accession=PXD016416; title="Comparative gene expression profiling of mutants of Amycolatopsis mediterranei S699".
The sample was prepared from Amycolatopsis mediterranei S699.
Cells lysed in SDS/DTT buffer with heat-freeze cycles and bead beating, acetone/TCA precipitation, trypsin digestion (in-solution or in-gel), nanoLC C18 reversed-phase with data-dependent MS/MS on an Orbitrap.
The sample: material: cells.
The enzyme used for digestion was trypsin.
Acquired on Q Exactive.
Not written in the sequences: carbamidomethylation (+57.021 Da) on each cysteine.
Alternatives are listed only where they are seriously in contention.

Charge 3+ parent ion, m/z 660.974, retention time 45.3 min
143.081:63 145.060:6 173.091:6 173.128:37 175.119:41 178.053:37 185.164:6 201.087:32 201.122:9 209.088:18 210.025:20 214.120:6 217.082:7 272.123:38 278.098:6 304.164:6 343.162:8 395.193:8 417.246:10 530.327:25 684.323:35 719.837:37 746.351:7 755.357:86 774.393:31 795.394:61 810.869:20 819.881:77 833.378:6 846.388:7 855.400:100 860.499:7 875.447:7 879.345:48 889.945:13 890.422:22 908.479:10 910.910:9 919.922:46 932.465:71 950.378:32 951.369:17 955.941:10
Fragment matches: 143.081 b2, 173.091 internal AE-28, 175.119 y1, 201.087 internal AE, 217.082 internal TD, 272.123 b3, 304.164 y2, 343.162 b4, 417.246 y3, 530.327 y4, 684.323 y13(2+), 719.837 y14(2+), 746.351 y15-18(2+), 755.357 y15(2+), 774.393 y6, 810.869 y16-18(2+), 819.881 y16(2+), 846.388 y17-18(2+), 855.400 y17(2+), 875.447 y7, 879.345 b10, 910.910 y18-18(2+), 919.922 y18(2+), 932.465 y8, 950.378 b11
Shortlist:
  AAEAEAAGADAVGTDELIER, carrying a sodium ion in place of a proton (+21.982 Da) at an undetermined site	0.90
Protein's organism: Amycolatopsis mediterranei